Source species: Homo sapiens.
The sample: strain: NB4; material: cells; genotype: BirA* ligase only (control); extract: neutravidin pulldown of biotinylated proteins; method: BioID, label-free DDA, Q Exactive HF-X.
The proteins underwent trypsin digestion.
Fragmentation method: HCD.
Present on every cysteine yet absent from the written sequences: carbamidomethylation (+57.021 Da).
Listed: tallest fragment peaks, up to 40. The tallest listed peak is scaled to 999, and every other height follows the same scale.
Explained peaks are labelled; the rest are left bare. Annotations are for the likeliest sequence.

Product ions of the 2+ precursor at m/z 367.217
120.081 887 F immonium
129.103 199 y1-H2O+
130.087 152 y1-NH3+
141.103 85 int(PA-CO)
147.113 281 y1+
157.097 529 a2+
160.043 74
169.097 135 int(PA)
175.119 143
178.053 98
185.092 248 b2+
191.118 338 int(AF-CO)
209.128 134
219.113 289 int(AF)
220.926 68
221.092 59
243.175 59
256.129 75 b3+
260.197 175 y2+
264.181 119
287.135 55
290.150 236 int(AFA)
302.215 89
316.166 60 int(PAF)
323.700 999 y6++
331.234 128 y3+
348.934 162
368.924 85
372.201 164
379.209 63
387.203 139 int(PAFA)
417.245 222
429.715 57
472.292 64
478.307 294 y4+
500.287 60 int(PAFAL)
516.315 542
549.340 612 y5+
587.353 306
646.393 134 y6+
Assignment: SPAFALK - 0.99
Theoretical neutral mass: 732.4170 Da; Intensity explained: 70%; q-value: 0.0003; Source protein: Targeting protein for Xklp2 (TPX2, Q9ULW0); Location: 486-492; Species: Homo sapiens; Order not fixed by the main ion series: none